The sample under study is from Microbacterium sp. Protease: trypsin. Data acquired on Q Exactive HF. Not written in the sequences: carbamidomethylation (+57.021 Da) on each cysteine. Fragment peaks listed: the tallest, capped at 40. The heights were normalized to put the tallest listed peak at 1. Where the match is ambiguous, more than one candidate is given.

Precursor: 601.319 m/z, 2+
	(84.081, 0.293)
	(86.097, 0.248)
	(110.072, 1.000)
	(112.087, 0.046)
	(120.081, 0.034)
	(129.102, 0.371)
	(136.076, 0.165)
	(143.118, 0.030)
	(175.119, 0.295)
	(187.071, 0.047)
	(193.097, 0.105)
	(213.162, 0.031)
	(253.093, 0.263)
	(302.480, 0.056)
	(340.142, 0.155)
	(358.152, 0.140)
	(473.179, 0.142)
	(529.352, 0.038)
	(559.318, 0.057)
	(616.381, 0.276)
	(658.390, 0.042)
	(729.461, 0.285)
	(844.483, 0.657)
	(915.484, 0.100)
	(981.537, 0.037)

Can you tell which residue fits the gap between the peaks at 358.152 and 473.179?
The peaks are 115.027 apart, matching aspartate (D) with residue mass 115.027.

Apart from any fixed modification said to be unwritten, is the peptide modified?
No reportable modification.

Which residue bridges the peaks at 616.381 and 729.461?
With a residue mass of 113.084, leucine or isoleucine (L/I) matches the gap of 113.080.

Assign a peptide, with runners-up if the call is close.
GYHDISAIVAR
Reliability: 99%

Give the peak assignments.
86.097 -> Imm-L/I | 110.072 -> Imm-H | 112.087 -> Imm-R-NH3 | 136.076 -> Imm-Y | 175.119 -> y1 | 193.097 -> a2 | 213.162 -> IV internal | 253.093 -> HD internal | 340.142 -> b3-H2O | 358.152 -> b3 | 473.179 -> b4 | 529.352 -> y5 | 616.381 -> y6 | 729.461 -> y7 | 844.483 -> y8 | 981.537 -> y9

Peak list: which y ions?
y1, y5, y6, y7, y8 and y9.

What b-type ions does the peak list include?
b3 and b4.